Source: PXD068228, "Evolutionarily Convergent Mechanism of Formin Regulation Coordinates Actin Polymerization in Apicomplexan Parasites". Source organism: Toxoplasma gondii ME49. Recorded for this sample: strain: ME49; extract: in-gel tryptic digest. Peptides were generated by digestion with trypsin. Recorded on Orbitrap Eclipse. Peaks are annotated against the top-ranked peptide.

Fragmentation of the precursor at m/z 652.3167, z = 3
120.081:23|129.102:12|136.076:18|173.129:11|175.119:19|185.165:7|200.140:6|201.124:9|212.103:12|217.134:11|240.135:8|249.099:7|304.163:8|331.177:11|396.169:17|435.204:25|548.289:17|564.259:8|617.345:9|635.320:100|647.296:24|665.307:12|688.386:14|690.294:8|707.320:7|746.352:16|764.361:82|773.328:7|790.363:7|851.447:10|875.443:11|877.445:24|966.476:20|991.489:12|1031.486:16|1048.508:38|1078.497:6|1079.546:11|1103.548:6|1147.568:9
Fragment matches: y1 175.12; y2 304.16; y3 435.20; y4 548.29; y5 635.32; y6 764.36; y7 877.45; y8 991.49; y9 1048.51; y10 1147.57; b3 212.10; b7 707.32; b11 1078.50; y6-H2O 746.35; y9-NH3 1031.49; b7-NH3 690.29; b8-H2O 790.36; int TV-CO 173.13; int TV 201.12; immonium F 120.08
Proposed peptide: GGPFSNFTVGNLESLMER [0.99]
Mods: none; Chemical formula: C85H131N23O28S; Calculated mass: 1953.9255 Da; Precursor error: +1.4 ppm; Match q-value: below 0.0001